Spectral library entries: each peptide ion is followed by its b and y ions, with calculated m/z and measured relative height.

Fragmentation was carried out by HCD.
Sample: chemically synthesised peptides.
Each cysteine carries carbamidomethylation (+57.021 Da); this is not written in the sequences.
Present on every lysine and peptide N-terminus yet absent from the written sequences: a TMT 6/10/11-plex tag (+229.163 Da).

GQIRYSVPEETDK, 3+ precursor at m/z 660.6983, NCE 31
342.721		285 b4++
376.276		856 y1
467.769		143 b6++
474.248		714 y6++
491.303		143 y2
517.303		571 b7++
592.350		428 y3
630.351		571 b9++
694.872		428 b10++
721.393		428 y4
802.910		999 b12++
850.436		143 y5
947.488		999 y6
1033.599		285 b7

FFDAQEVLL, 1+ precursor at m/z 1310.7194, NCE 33
377.239		290 b1
524.307		180 b2
639.334		999 b3
710.371		310 b4
838.430		460 b5
967.472		999 b6
1066.541		539 b7
1179.625		220 b8

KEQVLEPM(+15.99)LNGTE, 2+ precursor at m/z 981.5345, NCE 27
148.060		30 y1
249.108		30 y2
420.173		50 y4
533.257		60 y5
587.428		120 b1
593.366		430 b6++
641.892		130 b7++
680.292		30 y6
715.410		340 b8++
716.471		90 b2
771.952		220 b9++
777.345		509 y7
828.973		350 b10++
844.529		100 b3
857.484		150 b11++
906.387		30 y8
908.008		420 b12++
943.598		240 b4
1056.682		270 b5
1185.724		999 b6
1429.812		30 b8
1542.897		40 b9

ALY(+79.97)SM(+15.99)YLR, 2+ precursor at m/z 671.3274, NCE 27
175.119		999 y1
288.203		250 y2
301.207		529 b1
414.291		220 b2
451.266		150 y3
657.321		90 b3
744.353		60 b4
891.388		160 b5
928.363		50 y6
1041.448		170 y7
1054.452		200 b6
1167.536		260 b7

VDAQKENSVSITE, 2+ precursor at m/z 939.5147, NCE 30
249.108		130 y2
329.239		150 b1
444.266		340 b2
515.303		40 b3
565.335		160 b6++
622.356		160 b7++
643.361		70 b4
665.872		420 b8++
715.406		659 b9++
758.922		999 b10++
815.464		549 b11++
865.988		380 b12++

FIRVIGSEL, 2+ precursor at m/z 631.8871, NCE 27
132.102		60 y1
261.145		50 y2
348.177		40 y3
373.250		70 b4++
377.239		100 b1
405.198		40 y4
429.792		170 b5++
458.303		60 b6++
490.323		40 b2
501.819		120 b7++
518.282		40 y5
566.340		999 b8++
646.424		30 b3
773.452		20 y7
858.576		30 b5
886.536		40 y8
1131.672		20 b8

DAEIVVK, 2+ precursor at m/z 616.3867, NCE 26
345.197		639 b1
376.276		999 y1
416.234		230 b2
475.344		529 y2
545.277		789 b3
574.413		609 y3
658.361		789 b4
687.497		529 y4
757.429		839 b5
816.539		310 y5
856.498		320 b6
887.576		380 y6

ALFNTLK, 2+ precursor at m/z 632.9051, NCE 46
301.207		999 b1
376.276		360 y1
414.291		549 b2
489.360		160 y2
561.360		200 b3
590.407		100 y3
675.403		250 b4
704.450		90 y4
776.450		70 b5
851.519		60 y5
889.534		20 b6
964.603		30 y6

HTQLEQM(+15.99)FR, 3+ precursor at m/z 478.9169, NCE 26
175.119		60 y1
184.118		40 b1++
234.642		80 b2++
298.671		999 b3++
322.187		110 y2
355.213		370 b4++
363.666		30 y5++
367.229		350 b1
419.735		270 b5++
468.277		220 b2
469.223		150 y3
483.764		90 b6++
534.761		30 y8++
557.282		40 b7++
596.335		420 b3
597.281		470 y4
709.419		90 b4
726.324		559 y5
838.462		60 b5
839.408		400 y6
967.467		20 y7